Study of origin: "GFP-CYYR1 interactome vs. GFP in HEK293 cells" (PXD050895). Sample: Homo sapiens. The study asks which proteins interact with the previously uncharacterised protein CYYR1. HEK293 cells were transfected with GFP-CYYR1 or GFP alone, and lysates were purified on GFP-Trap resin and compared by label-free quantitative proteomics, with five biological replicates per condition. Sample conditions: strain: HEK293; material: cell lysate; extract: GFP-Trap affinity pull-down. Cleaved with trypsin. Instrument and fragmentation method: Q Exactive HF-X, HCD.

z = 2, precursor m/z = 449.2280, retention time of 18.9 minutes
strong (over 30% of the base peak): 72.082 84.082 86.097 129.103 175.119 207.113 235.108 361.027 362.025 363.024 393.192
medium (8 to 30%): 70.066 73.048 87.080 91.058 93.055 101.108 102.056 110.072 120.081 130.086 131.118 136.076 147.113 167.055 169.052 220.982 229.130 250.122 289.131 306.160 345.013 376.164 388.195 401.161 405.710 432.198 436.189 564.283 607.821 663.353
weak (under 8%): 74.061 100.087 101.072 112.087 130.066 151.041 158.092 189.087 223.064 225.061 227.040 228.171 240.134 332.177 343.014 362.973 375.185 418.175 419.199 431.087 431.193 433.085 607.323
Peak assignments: 72.082 imm(V), 84.082 imm(K-NH3), 101.108 imm(K), 102.056 imm(E), 120.081 imm(F), 129.103 y1-H2O, 130.086 y1-NH3, 147.113 y1, 207.113 a2, 235.108 b2, 250.122 y2, 332.177 y6^2+, 405.710 y7^2+, 418.175 y4-H2O, 436.189 y4, 564.283 y5, 663.353 y6
Best candidate: SFVKGECK (0.99)
Modifications: none | Formula: C39H64N10O12S | Share of listed intensity explained: 41% | Backbone bonds with an ion: 6 of 7 | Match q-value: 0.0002 | Protein match: Zinc finger CCCH-type antiviral protein 1-like (ZC3HAV1L, Q96H79) | Location: 196-203 | Organism: Homo sapiens | Measured neutral mass: 896.441 Da